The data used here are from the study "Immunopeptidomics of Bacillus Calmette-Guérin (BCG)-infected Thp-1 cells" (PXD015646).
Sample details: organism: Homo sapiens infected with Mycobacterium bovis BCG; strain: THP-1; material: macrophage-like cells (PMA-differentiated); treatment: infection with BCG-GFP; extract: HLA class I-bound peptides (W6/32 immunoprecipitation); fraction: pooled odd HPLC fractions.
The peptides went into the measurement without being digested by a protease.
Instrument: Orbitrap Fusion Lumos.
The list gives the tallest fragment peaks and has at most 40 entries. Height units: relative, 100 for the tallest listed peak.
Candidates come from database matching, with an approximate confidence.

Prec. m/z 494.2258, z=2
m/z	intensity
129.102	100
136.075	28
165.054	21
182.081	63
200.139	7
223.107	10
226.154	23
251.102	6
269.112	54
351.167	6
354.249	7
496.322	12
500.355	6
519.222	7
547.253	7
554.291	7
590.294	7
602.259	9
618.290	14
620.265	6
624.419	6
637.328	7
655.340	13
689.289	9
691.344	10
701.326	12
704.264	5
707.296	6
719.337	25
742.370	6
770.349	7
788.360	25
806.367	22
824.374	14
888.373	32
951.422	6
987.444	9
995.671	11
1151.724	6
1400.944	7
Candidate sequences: {"VGKM(ox)DATSY": "high"}
Molecular formula: C41H66N10O16S
Precursor error: -0.9 ppm
Explained intensity: 72%
Protein: Protein disulfide-isomerase TMX3 (TMX3, Q96JJ7)
Location: 79-87
Observed mass: 986.437 Da
Residues the ladder does not order: G2-D5
Fragment annotation:
129.102	100	a2
136.075	28	Y immonium
165.054	21	unknown
182.081	63	y1
200.139	7	unknown
223.107	10	unknown
226.154	23	unknown
251.102	6	y2-H2O
269.112	54	y2
351.167	6	b7-H2O(2+)
354.249	7	unknown
496.322	12	unknown
500.355	6	unknown
519.222	7	unknown
547.253	7	b5
554.291	7	b6-CH4SO
590.294	7	a6
602.259	9	unknown
618.290	14	b6
620.265	6	unknown
624.419	6	unknown
637.328	7	unknown
655.340	13	b7-CH4SO
689.289	9	unknown
691.344	10	a7
701.326	12	b7-H2O
704.264	5	unknown
707.296	6	unknown
719.337	25	b7
742.370	6	b8-CH4SO
770.349	7	unknown
788.360	25	b8-H2O
806.367	22	b8
824.374	14	y8-CH4SO
888.373	32	y8
951.422	6	unknown
987.444	9	precursor
995.671	11	unknown
1151.724	6	unknown
1400.944	7	unknown